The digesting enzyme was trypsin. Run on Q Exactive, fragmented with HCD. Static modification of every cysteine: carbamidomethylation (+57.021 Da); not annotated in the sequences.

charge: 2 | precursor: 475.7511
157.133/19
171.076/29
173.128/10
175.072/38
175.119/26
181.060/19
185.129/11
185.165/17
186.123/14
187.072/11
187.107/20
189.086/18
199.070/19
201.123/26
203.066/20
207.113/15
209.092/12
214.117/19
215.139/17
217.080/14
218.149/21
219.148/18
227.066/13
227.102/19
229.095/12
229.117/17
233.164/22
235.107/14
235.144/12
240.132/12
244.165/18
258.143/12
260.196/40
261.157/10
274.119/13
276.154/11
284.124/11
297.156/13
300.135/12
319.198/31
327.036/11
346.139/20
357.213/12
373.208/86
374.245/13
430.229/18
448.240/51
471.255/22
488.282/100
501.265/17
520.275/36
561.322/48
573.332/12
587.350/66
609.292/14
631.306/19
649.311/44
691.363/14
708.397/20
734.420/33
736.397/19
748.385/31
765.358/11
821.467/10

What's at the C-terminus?
Lysine, K.

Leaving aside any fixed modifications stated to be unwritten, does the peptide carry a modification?
No, there is none to report.

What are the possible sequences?
ESFVNNIK (99%)

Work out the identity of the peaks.
* 189.086 = a2+
* 199.070 = b2-H2O+
* 217.080 = b2+
* 260.196 = y2+
* 346.139 = b3-H2O+
* 357.213 = y3-NH3+
* 374.245 = y3+
* 471.255 = y4-NH3+
* 488.282 = y4+
* 587.350 = y5+
* 734.420 = y6+

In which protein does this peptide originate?
Type 2 topoisomerase subunit B (gyrB, O67137), residues 272 to 279.